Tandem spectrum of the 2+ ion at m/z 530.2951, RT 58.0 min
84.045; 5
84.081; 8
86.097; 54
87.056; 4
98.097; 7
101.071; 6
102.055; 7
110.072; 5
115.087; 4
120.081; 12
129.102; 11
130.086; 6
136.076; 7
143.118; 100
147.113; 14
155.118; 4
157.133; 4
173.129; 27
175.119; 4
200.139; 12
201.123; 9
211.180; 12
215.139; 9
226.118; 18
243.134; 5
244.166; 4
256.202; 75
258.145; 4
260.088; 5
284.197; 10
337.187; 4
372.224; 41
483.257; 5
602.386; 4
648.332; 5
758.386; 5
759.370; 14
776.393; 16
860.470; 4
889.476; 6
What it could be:
- (cam)-LIQFEPQK (0.85)
- something unlisted (0.15)
Modified residues: carbamidomethylation on the N-terminus
Precursor error: -0.4 ppm
Source protein: Recoverin (Rcvrn, P34057)
Position in protein: 185-192
Precursor neutral mass: 1058.576 Da
Explained peaks: 84.05 imm. E-H2O, 84.08 imm. K-NH3, 86.10 imm. L/I, 101.07 imm. Q, 102.06 imm. E, 120.08 imm. F, 129.10 y1-H2O, 130.09 y1-NH3, 143.12 a1, 147.11 y1, 226.12 internal PQ, 256.20 a2, 258.15 y2-NH3, 284.20 b2, 372.22 y3, 483.26 y4-H2O, 648.33 y5, 758.39 y6-H2O, 759.37 y6-NH3, 776.39 y6, 889.48 y7

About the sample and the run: Organism(s): Mus musculus. Experimental condition: material: retina; genotype: wild type; health: healthy; time: postnatal day 38; setting: dark rearing to postnatal day 28, then cyclic light rearing for 9 days; sex: female. Digestion: trypsin. The mass spectrometer used was Q Exactive, with HCD as the fragmentation method.